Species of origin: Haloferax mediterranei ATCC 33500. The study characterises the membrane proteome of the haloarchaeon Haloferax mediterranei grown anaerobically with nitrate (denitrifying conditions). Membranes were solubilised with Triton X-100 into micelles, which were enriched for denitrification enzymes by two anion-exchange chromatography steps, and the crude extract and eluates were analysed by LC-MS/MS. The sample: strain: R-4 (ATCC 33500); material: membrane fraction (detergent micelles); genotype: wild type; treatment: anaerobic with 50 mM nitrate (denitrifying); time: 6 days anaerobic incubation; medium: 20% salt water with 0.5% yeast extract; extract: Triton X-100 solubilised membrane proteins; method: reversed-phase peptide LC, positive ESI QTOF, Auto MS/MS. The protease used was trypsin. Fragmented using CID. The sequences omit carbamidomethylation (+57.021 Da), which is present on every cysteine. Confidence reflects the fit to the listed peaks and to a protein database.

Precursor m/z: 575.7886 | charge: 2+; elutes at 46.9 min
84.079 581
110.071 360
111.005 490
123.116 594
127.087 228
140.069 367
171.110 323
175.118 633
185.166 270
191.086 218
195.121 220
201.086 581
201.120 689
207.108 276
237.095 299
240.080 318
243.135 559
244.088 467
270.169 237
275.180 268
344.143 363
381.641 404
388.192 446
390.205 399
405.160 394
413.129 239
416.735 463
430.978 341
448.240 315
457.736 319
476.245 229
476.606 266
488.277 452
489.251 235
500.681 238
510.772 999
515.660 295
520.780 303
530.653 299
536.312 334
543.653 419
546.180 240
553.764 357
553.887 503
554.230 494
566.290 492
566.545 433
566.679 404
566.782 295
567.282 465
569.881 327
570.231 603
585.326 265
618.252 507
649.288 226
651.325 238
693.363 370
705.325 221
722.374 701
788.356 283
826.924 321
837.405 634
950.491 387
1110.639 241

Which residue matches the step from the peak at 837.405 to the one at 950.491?
The observed gap, 113.086, agrees with the residue mass of leucine or isoleucine (L/I), 113.084.

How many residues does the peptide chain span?
10 residues in total.

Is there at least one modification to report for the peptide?
Modifications to report: none.

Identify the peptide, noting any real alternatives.
AELDDAYVVR
Confidence: 99%

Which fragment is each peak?
175.118 [y1 +R], 536.312 [y4 +YVV], 722.374 [y6 +DA], 837.405 [y7 +D], 950.491 [y8 +L], 201.086 [b2 +AE], 566.782 [prec-H2O²⁺], 567.282 [prec-NH3²⁺]

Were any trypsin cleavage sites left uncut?
No site was missed.

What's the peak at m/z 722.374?
The ion y6 accounts for m/z 722.374: the last 6 residues (DAYVVR), charge 1+.

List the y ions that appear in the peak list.
y1, y4, y6, y7 and y8.

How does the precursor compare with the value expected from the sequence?
The m/z calculates to 575.7906, so the error is -3.4 ppm.